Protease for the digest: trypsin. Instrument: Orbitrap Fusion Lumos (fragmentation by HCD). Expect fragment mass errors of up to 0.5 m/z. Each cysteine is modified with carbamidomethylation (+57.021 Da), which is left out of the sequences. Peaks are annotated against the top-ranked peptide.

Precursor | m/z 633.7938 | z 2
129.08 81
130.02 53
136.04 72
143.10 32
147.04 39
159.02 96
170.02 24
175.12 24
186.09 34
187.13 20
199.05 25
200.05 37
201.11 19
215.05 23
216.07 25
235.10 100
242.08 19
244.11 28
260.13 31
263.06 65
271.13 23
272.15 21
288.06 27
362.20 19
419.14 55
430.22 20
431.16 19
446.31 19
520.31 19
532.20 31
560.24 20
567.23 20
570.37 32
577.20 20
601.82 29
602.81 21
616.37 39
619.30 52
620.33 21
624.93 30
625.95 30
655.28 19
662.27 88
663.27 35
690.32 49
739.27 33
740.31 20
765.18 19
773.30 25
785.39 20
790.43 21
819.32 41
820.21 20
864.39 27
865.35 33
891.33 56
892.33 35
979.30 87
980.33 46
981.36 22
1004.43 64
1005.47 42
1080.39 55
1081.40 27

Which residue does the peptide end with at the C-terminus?
Lysine (K)

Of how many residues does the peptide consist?
Residue count: 11.

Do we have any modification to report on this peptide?
No modification to report.

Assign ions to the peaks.
147.04 y1
362.20 y3
419.14 y4
532.20 y5
619.30 y6
690.32 y7
819.32 y8
979.30 y9
1080.39 y10
288.06 b2
577.20 b4
430.22 b3-H2O
260.13 a2
624.93 parent-H2O^2+
620.33 y6 iso1
820.21 y8 iso1
980.33 y9 iso1
1081.40 y10 iso1

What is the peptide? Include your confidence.
WTCEASIGSQK - 99%

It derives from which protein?
Uncharacterized protein (A0A913Y3E8), residues 274 to 284.

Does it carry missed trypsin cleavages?
No, none.